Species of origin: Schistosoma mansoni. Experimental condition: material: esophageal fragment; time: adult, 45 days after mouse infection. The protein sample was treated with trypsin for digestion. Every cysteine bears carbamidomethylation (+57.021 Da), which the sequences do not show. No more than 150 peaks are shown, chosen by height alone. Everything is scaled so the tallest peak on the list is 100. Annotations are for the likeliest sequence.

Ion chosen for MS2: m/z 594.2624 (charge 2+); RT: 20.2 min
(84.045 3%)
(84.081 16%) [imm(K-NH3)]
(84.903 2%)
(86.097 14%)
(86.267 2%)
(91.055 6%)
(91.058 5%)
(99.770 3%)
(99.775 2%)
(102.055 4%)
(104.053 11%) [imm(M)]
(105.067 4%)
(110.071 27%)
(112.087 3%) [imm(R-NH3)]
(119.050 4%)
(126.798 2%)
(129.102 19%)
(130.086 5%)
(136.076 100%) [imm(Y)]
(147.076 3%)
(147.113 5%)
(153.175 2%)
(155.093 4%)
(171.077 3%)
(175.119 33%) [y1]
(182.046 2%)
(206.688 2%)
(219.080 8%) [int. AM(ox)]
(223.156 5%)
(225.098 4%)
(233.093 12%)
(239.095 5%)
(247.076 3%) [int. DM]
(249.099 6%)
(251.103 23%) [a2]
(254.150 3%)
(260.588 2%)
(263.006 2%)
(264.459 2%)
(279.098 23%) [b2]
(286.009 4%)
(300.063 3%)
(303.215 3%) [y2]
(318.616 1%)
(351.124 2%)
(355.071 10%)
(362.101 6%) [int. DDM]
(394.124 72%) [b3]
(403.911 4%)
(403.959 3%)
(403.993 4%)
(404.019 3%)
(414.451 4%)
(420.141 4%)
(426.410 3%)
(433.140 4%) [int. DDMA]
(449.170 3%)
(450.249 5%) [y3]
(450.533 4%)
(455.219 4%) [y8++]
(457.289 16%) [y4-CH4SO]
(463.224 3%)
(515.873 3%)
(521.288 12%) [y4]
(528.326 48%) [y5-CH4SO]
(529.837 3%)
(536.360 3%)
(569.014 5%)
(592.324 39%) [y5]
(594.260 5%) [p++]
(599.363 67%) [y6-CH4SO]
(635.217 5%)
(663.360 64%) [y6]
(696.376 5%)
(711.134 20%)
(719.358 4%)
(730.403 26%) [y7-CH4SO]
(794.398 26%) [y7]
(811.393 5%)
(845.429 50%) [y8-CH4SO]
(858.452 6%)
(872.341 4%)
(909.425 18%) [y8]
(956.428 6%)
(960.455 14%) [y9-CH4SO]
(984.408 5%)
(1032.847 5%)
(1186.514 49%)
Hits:
  YDDMAAAM(ox)KR	confident, 99%
PTMs: oxidation on M8; Chemical formula: C48H78N14O17S2; Calculated monoisotopic mass: 1186.5111 Da; Error: -0.7 ppm; Backbone bonds with an ion: 8 of 9; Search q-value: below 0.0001; Residues whose order the peaks leave open: Y1-D2